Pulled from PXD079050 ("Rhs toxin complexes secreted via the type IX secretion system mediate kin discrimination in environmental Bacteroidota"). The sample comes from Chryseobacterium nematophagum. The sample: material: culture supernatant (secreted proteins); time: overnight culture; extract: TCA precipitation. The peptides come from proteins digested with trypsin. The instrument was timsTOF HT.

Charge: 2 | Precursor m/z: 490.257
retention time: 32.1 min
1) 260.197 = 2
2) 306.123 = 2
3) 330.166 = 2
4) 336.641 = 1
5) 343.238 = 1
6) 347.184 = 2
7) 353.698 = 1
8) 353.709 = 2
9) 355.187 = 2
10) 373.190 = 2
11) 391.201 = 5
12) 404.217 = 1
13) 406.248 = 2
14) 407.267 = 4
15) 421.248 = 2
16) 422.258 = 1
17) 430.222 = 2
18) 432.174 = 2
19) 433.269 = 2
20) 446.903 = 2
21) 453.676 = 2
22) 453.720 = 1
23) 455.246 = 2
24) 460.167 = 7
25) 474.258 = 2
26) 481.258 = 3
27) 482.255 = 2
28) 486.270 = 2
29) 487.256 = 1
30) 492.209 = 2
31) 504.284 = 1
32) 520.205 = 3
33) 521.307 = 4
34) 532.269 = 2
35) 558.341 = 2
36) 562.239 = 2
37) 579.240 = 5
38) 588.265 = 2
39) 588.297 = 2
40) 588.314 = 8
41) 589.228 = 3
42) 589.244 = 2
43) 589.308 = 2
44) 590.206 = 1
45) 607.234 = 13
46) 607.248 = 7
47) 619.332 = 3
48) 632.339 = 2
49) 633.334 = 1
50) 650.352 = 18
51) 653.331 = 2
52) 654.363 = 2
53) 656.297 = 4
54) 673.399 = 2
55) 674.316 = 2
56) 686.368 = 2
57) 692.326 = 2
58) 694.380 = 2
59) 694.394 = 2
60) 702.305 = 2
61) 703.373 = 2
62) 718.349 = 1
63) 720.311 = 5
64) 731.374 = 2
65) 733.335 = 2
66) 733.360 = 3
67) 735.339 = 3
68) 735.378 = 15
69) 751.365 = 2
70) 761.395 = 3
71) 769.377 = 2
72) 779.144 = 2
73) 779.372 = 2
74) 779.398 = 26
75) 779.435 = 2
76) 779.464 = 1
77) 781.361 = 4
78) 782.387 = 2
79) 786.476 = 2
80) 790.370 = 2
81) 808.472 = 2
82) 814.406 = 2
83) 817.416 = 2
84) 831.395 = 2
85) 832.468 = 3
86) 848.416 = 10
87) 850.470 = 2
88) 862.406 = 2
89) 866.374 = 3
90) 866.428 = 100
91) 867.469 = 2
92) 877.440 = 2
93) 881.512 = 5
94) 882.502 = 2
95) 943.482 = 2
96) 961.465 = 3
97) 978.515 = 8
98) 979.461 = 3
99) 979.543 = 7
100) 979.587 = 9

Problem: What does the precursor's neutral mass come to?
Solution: 978.499 Da, i.e. (m/z − 1.00728) × 2.

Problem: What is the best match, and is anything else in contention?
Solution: ISEENFLK [0.99]

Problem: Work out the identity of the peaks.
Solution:
- 260.20: y2
- 407.27: y3
- 521.31: y4
- 650.35: y5
- 779.40: y6
- 866.43: y7
- 330.17: b3
- 720.31: b6
- 504.28: y4-NH3
- 632.34: y5-H2O
- 633.33: y5-NH3
- 761.40: y6-H2O
- 848.42: y7-H2O
- 702.31: b6-H2O
- 692.33: a6
- 481.26: parent-H2O²⁺
- 460.17: internal SEEN
- 520.21: internal EENF

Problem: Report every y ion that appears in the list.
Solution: y2, y3, y4, y5, y6 and y7.

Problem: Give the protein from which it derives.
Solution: SusC/RagA family TonB-linked outer membrane protein (D1631_09325, A0A3M7TF19), residues 508 to 515; the same sequence is also encoded elsewhere (other genes: 1).

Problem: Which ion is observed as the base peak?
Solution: The ion at m/z 866.428 is y7, corresponding to the last 7 residues (SEENFLK), charge 1+.